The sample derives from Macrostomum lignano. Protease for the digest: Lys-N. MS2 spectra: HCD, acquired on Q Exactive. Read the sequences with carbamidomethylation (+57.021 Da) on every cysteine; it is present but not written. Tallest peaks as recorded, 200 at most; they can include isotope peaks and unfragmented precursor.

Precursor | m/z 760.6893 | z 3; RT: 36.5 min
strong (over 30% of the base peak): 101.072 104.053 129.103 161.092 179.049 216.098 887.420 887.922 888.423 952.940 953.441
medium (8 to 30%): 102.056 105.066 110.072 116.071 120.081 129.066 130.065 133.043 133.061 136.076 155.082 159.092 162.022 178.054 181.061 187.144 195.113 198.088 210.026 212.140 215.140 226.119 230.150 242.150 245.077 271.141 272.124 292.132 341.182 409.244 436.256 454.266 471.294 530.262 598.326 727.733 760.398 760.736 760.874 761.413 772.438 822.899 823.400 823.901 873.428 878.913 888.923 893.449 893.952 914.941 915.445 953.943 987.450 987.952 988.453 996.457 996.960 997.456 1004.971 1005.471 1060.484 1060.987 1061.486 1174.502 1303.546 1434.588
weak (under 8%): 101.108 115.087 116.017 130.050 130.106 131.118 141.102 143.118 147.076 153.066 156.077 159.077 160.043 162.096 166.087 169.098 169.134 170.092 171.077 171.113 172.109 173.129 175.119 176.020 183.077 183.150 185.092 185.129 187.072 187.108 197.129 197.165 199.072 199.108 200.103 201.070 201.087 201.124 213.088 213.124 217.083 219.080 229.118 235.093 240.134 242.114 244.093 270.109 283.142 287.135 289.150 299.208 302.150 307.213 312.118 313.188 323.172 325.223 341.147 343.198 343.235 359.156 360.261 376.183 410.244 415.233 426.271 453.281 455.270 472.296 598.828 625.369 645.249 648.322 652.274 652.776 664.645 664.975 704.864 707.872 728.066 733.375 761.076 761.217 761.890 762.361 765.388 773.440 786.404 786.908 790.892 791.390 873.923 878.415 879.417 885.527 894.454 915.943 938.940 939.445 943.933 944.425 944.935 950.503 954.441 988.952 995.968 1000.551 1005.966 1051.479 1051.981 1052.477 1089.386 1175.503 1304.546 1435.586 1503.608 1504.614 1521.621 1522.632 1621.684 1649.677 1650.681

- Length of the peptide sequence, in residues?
  Length: 20 residues.

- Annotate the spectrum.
  imm Q	101.072
a1+	101.108
imm E	102.056
imm M	104.053
imm F	120.081
y2+	161.092
y2+ iso1	162.096
b2-H2O+	212.140
b2-NH3+	213.124
b2+	230.150
y3-H2O+	271.141
y3-NH3+	272.124
int QPG	283.142
int SQA	287.135
y3+	289.150
int PGF	302.150
b6++	313.188
b3-H2O+	325.223
int TLQ	343.198
b3+	343.235
y4-NH3+	359.156
y4+	376.183
int PGFL	415.233
b4-H2O+	453.281
b4-NH3+	454.266
b4-NH3+ iso1	455.270
b4+	471.294
b4+ iso1	472.296
int PGFLD	530.262
b6+	625.369
b12++	707.872
b13++	765.388
b7+	772.438
b7+ iso1	773.440
b14++	822.899
b14++ iso1	823.400
b14++ iso2	823.901
b15-H2O++	878.415
b15-NH3++	878.913
b15-NH3++ iso1	879.417
b8+	885.527
b15++	887.420
b15++ iso1	887.922
b15++ iso2	888.423
b15++ iso3	888.923
b16-H2O++	943.933
b16++	952.940
b16++ iso1	953.441
b16++ iso2	953.943
b16++ iso3	954.441
b17-H2O++	987.450
b17-H2O++ iso1	987.952
b17-H2O++ iso2	988.453
b17-H2O++ iso3	988.952
b17++	996.457
b17++ iso1	996.960
b17++ iso2	997.456
b9+	1000.551
b18-H2O++	1051.479
b18-H2O++ iso1	1051.981
b18-H2O++ iso2	1052.477
b18++	1060.484
b18++ iso1	1060.987
b18++ iso2	1061.486

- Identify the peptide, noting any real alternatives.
  KTLQPGFLDEERDDEMSQAA, 99%

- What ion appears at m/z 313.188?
  m/z 313.188 is due to b6++, that is, the first 6 residues (KTLQPG), charge 2+.

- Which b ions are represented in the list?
  b2, b3, b4, b6, b7, b8, b9, b12, b13, b14, b15, b16, b17 and b18.